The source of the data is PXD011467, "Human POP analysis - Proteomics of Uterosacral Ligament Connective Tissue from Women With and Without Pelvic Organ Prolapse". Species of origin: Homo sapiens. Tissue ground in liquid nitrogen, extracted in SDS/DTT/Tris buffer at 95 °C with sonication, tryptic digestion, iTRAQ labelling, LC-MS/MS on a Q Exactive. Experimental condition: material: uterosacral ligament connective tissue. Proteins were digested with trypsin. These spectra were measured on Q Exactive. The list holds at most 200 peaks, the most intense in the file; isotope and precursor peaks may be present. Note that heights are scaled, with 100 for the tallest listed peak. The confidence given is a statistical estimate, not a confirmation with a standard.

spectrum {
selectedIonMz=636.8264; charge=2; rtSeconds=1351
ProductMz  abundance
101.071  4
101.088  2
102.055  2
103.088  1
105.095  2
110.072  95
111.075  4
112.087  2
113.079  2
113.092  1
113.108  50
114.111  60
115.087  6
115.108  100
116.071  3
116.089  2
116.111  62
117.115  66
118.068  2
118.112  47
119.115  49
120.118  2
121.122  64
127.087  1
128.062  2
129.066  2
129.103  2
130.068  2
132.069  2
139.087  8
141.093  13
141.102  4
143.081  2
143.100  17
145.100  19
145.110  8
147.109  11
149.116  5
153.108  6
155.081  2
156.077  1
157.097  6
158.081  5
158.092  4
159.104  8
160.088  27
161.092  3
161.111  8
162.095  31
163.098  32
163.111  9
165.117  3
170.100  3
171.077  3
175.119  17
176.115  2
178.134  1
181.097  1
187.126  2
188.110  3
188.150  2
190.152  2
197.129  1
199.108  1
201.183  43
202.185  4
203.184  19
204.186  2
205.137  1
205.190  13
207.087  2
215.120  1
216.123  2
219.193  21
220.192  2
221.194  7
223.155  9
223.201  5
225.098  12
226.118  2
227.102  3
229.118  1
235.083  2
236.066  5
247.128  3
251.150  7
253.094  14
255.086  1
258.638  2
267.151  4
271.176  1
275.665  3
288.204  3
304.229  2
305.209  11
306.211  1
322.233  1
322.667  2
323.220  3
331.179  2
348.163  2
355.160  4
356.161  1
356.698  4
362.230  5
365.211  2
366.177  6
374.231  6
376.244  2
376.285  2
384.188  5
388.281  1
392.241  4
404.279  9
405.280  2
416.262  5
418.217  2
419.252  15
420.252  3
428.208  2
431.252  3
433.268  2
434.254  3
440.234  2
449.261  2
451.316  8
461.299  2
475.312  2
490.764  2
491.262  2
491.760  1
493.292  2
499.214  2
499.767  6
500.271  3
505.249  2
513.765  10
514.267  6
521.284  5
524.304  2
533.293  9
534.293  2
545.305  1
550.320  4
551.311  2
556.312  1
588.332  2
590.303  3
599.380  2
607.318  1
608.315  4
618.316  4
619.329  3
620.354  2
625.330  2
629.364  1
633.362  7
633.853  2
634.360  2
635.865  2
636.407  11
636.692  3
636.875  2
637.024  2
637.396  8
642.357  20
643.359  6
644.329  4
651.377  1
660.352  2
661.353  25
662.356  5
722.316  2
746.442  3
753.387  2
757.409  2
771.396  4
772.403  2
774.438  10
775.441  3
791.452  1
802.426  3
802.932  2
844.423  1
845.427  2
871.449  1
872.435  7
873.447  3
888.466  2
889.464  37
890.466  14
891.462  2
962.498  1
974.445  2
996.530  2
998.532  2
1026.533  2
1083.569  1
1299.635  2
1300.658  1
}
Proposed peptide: (+304.21)-NNQIDHID (almost certain)
Chemical formula: C46[13C]7H85N16[15N]O19; Share of listed intensity explained: 52%; Backbone bonds with an ion: 6 of 7; Protein match: Lumican (LUM, P51884); Taxon: Homo sapiens; Stretches of unproven order: I7-D8
Fragment annotation: 101.071: Imm-Q; 110.072: Imm-H; 111.075: Imm-H isotope; 113.108: tag reporter; 114.111: tag reporter; 115.108: tag reporter; 116.111: tag reporter; 117.115: tag reporter; 118.112: tag reporter; 119.115: tag reporter; 120.118: tag reporter; 121.122: tag reporter; 229.118: y2-H2O; 247.128: y2; 305.209: cleaved tag; 306.211: cleaved tag isotope; 366.177: y3-H2O; 384.188: y3; 419.252: b1; 420.252: b1 isotope; 499.214: y4; 505.249: b6-NH3++; 513.765: b6++; 514.267: b6++ isotope; 533.293: b2; 534.293: b2 isotope; 633.362: a3; 634.360: a3 isotope; 644.329: b3-NH3; 661.353: b3; 662.356: b3 isotope; 746.442: a4; 757.409: b4-NH3; 774.438: b4; 775.441: b4 isotope; 871.449: b5-H2O; 872.435: b5-NH3; 873.447: b5-NH3 isotope; 889.464: b5; 890.466: b5 isotope; 891.462: b5 2nd isotope; 998.532: a6; 1026.533: b6